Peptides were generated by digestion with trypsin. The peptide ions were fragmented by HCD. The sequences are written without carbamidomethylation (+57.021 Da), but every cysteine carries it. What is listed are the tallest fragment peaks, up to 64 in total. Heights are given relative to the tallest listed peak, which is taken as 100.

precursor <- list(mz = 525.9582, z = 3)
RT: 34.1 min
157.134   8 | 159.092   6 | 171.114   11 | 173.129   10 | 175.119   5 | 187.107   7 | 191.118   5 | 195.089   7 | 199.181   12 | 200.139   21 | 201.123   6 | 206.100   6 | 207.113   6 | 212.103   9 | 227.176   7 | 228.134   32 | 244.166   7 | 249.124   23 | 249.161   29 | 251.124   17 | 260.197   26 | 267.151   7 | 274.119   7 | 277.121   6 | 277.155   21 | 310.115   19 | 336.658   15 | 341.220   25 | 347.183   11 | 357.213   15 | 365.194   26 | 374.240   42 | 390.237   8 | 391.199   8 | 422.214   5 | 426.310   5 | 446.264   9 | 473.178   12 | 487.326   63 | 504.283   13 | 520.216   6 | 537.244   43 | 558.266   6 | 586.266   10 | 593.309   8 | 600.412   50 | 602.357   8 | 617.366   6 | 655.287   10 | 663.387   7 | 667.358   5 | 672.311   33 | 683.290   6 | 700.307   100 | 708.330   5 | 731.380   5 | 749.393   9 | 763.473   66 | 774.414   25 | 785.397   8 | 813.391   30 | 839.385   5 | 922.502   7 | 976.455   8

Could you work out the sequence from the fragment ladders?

The 3+ precursor at m/z 525.9582 corresponds to a neutral mass of 1574.853 Da.

Beginning at water plus a proton (19.018), read the y ions from the C-terminus:
y2 260.197: +241.179 = a gap consistent with K + L/I
y3 374.240: +114.043 = N
y4 487.326: +113.086 = L/I
y5 600.412: +113.086 = L/I
y6 763.473: +163.061 = Y
Spacing between the final y ion and MH+: 812.39 = a stretch that the mass alone does not identify

Stepping through the b ions from the N-terminus, beginning from a proton (1.007):
b2 228.134: +227.127 = a gap consistent with A + R, or L/I + N, or Q + V
b3 365.194: +137.060 = H
b4 422.214: +57.020 = G
b5 537.244: +115.030 = D
b6 700.307: +163.063 = Y
b7 813.391: +113.084 = L/I
b8 976.455: +163.064 = Y

Sequence with mass gaps: {227.127}HGDYLYLLN{241.179}. Mass does not tell L from I, so L stands for either.

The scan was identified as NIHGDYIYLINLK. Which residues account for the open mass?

227.127 Da is NI, whose residues add up to 227.127.
241.179 Da is LK, whose residues add up to 241.179.
Total: 1574.846 Da calculated, 1574.853 Da from the precursor.

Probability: 99%
Fragment assignments:
internal HG: 195.089
internal LI-28: 199.181
a2: 200.139
internal LI: 227.176
b2: 228.134
y4^2: 244.166
internal YI-28: 249.161
y2: 260.197
internal YI: 277.155
internal HGD: 310.115
internal LIN: 341.220
b3-18: 347.183
y3-17: 357.213
b3: 365.194
y3: 374.240
internal IYL: 390.237
b4: 422.214
internal HGDY: 473.178
y4: 487.326
internal YLIN: 504.283
b5-17: 520.216
b5: 537.244
y5: 600.412
a6: 672.311
b6: 700.307
y6: 763.473
a7: 785.397
b7: 813.391
b8: 976.455